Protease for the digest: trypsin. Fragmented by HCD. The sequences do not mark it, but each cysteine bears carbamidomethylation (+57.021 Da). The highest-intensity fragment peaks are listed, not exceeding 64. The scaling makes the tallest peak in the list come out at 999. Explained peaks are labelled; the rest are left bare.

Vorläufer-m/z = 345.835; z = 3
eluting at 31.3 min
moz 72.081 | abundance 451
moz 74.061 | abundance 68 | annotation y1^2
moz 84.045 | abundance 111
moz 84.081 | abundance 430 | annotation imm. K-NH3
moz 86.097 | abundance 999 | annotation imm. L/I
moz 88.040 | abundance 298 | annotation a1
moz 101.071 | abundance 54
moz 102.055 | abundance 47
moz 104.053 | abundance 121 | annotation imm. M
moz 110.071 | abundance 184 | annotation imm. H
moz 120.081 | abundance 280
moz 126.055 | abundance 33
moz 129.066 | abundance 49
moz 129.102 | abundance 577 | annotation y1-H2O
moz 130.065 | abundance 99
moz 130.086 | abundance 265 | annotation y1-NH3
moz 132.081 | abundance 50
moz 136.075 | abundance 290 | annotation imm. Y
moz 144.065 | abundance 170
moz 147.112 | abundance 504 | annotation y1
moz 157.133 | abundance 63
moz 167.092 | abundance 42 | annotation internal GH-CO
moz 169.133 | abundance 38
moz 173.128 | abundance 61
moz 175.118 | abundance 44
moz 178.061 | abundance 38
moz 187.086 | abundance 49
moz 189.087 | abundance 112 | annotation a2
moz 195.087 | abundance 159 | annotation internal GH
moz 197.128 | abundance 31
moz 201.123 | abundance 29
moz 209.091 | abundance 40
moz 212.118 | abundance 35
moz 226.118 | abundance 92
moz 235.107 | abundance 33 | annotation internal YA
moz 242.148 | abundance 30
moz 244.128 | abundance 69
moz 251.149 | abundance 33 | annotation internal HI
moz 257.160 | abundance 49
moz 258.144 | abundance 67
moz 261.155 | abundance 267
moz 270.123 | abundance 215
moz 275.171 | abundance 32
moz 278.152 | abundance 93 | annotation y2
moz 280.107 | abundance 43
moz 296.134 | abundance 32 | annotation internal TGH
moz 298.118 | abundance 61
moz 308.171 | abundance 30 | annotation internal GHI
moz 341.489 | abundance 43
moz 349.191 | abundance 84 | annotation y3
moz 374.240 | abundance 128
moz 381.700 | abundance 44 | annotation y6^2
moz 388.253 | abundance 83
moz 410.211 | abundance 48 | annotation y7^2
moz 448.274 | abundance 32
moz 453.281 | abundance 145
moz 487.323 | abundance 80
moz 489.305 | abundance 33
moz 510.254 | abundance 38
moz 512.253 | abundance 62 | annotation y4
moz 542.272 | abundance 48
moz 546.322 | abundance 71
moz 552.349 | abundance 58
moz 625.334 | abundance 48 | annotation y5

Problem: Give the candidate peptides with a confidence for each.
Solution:
  DTGHIYAMK (prob. 99%)